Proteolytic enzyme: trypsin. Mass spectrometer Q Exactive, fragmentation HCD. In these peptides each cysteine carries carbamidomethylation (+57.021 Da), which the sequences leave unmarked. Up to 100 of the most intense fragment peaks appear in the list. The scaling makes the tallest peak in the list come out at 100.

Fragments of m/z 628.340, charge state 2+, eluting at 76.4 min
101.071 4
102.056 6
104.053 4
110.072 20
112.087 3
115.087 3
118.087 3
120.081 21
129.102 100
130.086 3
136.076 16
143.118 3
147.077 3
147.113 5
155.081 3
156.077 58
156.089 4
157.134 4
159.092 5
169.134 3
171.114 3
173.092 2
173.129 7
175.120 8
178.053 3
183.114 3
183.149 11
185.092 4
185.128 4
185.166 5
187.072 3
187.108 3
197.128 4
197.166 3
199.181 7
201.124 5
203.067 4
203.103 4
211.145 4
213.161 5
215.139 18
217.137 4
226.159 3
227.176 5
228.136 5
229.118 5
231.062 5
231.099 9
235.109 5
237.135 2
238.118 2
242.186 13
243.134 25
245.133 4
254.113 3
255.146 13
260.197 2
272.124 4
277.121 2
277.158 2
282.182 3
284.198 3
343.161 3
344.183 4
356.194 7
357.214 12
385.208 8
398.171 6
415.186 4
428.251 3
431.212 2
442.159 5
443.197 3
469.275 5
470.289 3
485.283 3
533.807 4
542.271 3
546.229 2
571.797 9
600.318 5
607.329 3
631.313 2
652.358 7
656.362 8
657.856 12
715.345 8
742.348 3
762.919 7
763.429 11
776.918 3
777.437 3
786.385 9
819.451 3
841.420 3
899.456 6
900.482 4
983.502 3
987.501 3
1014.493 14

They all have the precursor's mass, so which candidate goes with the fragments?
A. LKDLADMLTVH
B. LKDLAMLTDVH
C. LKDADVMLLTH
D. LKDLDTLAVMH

A - LKDLADMLTVH. Match counts for b and y ions: 13 for A, 10 for B, 7 for C and 9 for D.

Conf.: near certain
Peak assignments: {"immonium M": 104.053, "immonium H": 110.072, "y_1": 156.077, "y_2-18": 237.135, "b_2": 242.186, "y_2": 255.146, "y_3": 356.194, "b_3": 357.214, "int. DLAD": 415.186, "int. KDLA": 428.251, "y_4": 469.275, "y_10^2": 571.797, "y_5": 600.318, "b_6": 656.362, "y_6": 715.345, "y_7": 786.385, "b_8": 900.482, "y_9": 1014.493}